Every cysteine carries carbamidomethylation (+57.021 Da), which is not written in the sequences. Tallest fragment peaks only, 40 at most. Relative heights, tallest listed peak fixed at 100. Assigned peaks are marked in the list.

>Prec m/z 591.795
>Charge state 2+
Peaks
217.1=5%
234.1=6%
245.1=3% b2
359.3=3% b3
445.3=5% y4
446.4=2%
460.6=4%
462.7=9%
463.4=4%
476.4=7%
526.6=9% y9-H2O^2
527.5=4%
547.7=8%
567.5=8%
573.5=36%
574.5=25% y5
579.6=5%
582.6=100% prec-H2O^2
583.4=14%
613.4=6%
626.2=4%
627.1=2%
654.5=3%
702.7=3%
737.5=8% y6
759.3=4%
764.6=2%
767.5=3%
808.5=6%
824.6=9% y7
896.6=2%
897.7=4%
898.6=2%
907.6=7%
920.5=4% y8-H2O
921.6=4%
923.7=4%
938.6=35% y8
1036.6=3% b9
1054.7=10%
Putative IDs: {"LMNSYELNAK": "very high"}
Modified residues: none; Monoisotopic mass: 1181.5751 Da; Backbone bonds with an ion: 6 of 9; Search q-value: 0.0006; Protein match: Probable cell division protein WhiA (whiA, A6QF75); Protein positions: 163-172; Protein's organism: Staphylococcus aureus; Precursor neutral mass: 1181.575 Da

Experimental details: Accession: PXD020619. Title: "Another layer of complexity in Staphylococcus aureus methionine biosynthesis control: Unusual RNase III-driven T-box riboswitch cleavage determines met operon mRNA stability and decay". Species: Staphylococcus aureus subsp. aureus str. Newman. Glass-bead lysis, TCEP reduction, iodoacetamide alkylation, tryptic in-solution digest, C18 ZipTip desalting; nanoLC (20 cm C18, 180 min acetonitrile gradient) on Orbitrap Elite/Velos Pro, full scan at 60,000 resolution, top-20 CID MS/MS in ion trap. The sample: strain: Newman; material: cells; medium: chemically defined medium without methionine; treatment: methionine addition after methionine deprivation; dose: 10 mM methionine. Digestion enzyme: trypsin. Fragment m/z values are accurate only to about 0.5.